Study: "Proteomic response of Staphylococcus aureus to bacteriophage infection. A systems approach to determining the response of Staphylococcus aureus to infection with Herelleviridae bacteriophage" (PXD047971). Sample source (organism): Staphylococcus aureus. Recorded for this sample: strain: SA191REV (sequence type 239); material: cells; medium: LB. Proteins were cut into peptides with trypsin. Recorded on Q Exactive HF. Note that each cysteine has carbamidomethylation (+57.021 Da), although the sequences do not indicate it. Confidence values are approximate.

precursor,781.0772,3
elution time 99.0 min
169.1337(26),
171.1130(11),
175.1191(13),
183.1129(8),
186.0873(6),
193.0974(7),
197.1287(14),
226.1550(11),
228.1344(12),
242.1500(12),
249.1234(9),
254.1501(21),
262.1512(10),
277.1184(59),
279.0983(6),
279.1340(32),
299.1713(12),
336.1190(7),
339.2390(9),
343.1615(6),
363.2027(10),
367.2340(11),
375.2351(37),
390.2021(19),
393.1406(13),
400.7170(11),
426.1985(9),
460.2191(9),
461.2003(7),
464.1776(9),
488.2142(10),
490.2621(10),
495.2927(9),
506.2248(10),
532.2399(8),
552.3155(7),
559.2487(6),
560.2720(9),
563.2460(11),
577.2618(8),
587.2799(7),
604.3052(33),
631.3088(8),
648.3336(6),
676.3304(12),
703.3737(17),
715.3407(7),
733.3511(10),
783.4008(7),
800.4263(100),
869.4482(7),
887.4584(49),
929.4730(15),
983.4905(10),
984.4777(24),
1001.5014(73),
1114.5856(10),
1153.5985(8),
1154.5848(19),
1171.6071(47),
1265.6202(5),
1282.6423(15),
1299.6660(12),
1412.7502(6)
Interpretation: LGGYDAVGPVLQGLNSPVNDLSR [99%]
PTMs: none; Formula: C102H165N29O34; Share of listed intensity explained: 77%; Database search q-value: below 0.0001; Protein match: Phosphate acetyltransferase (pta, P65862); Observed mass: 2340.210 Da
Fragment ions:
m/z 169.1337: int. PV-CO
m/z 171.1130: b2
m/z 175.1191: y1
m/z 186.0873: int. QG
m/z 197.1287: int. PV
m/z 228.1344: b3
m/z 242.1500: int. LQ
m/z 254.1501: int. VGP
m/z 262.1512: y2
m/z 279.0983: int. YD
m/z 299.1713: int. LQG
m/z 336.1190: int. GYD
m/z 343.1615: int. NDL
m/z 367.2340: int. GPVL
m/z 375.2351: y3
m/z 393.1406: int. GGYD
m/z 400.7170: y7^2
m/z 426.1985: int. PVND
m/z 488.2142: b5-H2O
m/z 490.2621: y4
m/z 495.2927: int. PVLQG
m/z 506.2248: b5
m/z 559.2487: b6-H2O
m/z 577.2618: b6
m/z 587.2799: y5-NH3
m/z 604.3052: y5
m/z 648.3336: a7
m/z 676.3304: b7
m/z 703.3737: y6
m/z 715.3407: b8-H2O
m/z 733.3511: b8
m/z 783.4008: y7-NH3
m/z 800.4263: y7
m/z 869.4482: y8-H2O
m/z 887.4584: y8
m/z 929.4730: b10
m/z 983.4905: y9-H2O
m/z 984.4777: y9-NH3
m/z 1001.5014: y9
m/z 1114.5856: y10
m/z 1153.5985: b12-NH3
m/z 1154.5848: y11-NH3
m/z 1171.6071: y11
m/z 1282.6423: y12-NH3
m/z 1299.6660: y12
m/z 1412.7502: y13